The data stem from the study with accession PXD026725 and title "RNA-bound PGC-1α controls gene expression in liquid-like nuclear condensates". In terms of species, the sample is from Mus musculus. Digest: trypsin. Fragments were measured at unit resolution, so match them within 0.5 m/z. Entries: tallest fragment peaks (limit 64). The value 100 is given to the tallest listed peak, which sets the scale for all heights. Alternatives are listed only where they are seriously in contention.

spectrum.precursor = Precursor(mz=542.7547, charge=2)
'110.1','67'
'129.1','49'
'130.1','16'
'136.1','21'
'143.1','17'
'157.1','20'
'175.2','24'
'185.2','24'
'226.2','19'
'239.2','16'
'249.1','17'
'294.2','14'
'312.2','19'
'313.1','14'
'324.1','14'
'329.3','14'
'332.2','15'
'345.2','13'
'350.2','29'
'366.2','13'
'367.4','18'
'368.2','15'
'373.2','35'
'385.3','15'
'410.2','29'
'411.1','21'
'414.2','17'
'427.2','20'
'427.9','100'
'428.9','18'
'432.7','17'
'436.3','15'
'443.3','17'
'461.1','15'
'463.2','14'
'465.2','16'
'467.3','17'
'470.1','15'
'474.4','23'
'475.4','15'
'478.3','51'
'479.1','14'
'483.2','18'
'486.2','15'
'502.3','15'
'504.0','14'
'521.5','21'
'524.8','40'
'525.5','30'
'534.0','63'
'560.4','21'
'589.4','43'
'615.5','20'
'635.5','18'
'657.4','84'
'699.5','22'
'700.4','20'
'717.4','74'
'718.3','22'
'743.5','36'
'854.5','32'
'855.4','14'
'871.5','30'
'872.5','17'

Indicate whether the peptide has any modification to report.
None.

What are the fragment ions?
y1+ +R at 175.2, y3+ +LG at 345.2, y4+ +E at 474.4, y5+ +D at 589.4, y6+ +Q at 717.4, y7+ +H at 854.5, y7++ at 427.9, b3+ +ETH at 368.2, b3-H2O+ at 350.2, y8++ or b4-H2O+ at 478.3, parent-H2O++ at 534.0, immonium H at 110.1, y6+ M+1 at 718.3, y7+ M+1 at 855.4

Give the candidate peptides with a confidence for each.
  ETHQDELGR | 99%

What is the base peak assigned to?
m/z 427.9 corresponds to y7++, i.e. the last 7 residues (HQDELGR), charge 2+.

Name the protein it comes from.
Coiled-coil domain-containing protein 102A (Ccdc102a, Q3TMW1), residues 312 to 320.